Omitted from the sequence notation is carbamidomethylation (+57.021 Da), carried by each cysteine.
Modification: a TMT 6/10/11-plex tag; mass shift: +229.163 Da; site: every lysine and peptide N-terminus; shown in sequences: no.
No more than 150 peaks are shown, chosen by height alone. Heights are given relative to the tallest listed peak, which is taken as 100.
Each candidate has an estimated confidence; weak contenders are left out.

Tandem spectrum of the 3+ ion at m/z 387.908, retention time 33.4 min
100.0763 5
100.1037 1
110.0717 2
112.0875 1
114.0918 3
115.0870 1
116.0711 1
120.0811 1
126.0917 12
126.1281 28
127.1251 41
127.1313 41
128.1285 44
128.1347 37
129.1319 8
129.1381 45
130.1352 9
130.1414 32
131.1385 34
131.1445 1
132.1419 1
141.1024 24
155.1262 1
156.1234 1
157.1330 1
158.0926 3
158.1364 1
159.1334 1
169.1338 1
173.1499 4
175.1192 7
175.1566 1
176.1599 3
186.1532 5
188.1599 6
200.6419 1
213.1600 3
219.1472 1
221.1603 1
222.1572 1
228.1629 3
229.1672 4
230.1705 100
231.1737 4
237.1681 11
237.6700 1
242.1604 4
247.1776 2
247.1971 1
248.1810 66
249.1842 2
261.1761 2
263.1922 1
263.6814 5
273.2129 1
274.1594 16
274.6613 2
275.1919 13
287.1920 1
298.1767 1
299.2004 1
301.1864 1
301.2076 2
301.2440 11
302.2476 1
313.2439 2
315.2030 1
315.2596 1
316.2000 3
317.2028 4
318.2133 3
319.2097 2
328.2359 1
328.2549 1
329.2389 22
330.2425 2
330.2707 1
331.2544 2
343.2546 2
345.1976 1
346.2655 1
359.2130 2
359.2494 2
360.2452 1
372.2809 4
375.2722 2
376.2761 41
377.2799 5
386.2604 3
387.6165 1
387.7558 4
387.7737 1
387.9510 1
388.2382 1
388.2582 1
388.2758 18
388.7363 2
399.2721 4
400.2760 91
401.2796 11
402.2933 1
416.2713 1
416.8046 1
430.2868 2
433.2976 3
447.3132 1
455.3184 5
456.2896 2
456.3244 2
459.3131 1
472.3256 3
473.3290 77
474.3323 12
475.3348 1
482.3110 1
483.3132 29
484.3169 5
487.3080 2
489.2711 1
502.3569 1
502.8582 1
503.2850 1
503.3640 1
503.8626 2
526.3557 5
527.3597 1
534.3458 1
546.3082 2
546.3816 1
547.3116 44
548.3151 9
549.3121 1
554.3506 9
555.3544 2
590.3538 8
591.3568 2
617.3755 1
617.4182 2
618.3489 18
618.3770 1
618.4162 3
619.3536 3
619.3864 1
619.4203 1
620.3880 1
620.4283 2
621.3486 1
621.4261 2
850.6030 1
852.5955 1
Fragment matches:
126.1281: reporter ion
127.1251: reporter ion
127.1313: reporter ion
128.1285: reporter ion
128.1347: reporter ion
129.1319: reporter ion
129.1381: reporter ion
130.1352: reporter ion
130.1414: reporter ion
131.1385: reporter ion
131.1445: reporter ion
132.1419: reporter ion+i
230.1705: whole tag
231.1737: whole tag+i
237.1681: y2^2
237.6700: y2^2+i
301.2440: a1
302.2476: a1+i
329.2389: b1
330.2425: b1+i
359.2494: y1-NH3
372.2809: a2
376.2761: y1
377.2799: y1+i
400.2760: b2
401.2796: b2+i
455.3184: y2-H2O
456.3244: y2-H2O+i
473.3290: y2
474.3323: y2+i
475.3348: y2+2i
483.3132: b3-CH4SO
484.3169: b3-CH4SO+i
526.3557: y3-H2O
527.3597: y3-H2O+i
547.3116: b3
548.3151: b3+i
554.3506: b4-CH4SO
555.3544: b4-CH4SO+i
590.3538: a4
591.3568: a4+i
618.3489: b4
619.3536: b4+i
Sequences that fit:
  VAM[+15.9949]AAPK (near certain, 99%)
PTMs: oxidation on M3; Molecular formula: C46[13C]8H94N10[15N]2O13S; Matched intensity: 72%; Bonds covered: 6 of 6; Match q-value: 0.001; Neutral mass: 1160.702 Da; Stretches of unproven order: none

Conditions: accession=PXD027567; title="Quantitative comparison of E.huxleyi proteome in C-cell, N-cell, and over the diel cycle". Species: Emiliania huxleyi. The digesting enzyme was trypsin. Recorded with HCD fragmentation (instrument: Q Exactive HF).